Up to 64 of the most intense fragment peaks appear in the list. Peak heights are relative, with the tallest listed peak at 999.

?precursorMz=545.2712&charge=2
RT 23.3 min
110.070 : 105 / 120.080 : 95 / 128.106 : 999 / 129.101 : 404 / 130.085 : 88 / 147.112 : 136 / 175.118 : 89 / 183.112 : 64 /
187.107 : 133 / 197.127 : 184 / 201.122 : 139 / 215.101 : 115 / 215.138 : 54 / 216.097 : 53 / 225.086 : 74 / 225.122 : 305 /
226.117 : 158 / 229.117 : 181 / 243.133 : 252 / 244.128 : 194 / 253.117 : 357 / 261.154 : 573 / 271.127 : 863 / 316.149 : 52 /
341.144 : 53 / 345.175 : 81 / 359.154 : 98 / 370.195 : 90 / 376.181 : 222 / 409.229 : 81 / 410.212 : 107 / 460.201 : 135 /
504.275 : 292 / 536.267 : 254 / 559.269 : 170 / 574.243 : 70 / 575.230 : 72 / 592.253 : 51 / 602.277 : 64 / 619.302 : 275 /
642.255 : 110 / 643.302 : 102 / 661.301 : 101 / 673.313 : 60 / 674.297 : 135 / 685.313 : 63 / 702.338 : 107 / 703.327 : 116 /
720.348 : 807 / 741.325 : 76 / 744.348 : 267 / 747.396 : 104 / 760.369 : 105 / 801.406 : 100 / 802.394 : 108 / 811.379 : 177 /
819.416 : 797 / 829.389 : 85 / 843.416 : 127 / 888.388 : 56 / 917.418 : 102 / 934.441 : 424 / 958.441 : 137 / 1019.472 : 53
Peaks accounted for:
147.112,y(1)+
261.154,y(2)+
376.181,y(3)+
504.275,y(4)+
619.302,y(5)+
720.348,y(6)+
819.416,y(7)+
410.212,y(7)++
934.441,y(8)+
271.127,b(2)+
370.195,b(3)+
829.389,b(7)+
129.101,y(1)-H2O+
130.085,y(1)-NH3+
244.128,y(2)-NH3+
359.154,y(3)-NH3+
602.277,y(5)-NH3+
702.338,y(6)-H2O+
703.327,y(6)-NH3+
801.406,y(7)-H2O+
802.394,y(7)-NH3+
917.418,y(8)-NH3+
253.117,b(2)-H2O+
811.379,b(7)-H2O+
128.106,a(1)+
243.133,a(2)+
536.267,p-H2O++
183.112,int VT-H2O
187.107,int DV-CO
201.122,int VT
215.101,int DV
316.149,int DVT
345.175,int TDK
460.201,int TDKD
Sequences that fit:
* [+42.0106]-LDVTDKDNK (0.90)
Monoisotopic mass: 1088.5350 Da | Mass error: -6.5 ppm | Matched intensity: 73% | Cleavages seen: 8 of 8 | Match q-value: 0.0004 | Protein: Dihydrolipoyl dehydrogenase (Fjoh_4676, A5FAU2)

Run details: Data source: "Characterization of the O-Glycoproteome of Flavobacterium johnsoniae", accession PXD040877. The analysed material came from Flavobacterium johnsoniae UW101. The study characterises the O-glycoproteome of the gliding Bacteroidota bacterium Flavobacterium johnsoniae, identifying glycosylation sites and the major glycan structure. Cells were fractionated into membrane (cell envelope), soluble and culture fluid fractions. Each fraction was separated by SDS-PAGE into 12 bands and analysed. Sample details: strain: UW101; material: soluble fraction; extract: SDS-PAGE gel bands, trypsin digest. The proteins underwent trypsin digestion. Acquisition instrument: Orbitrap Fusion Lumos.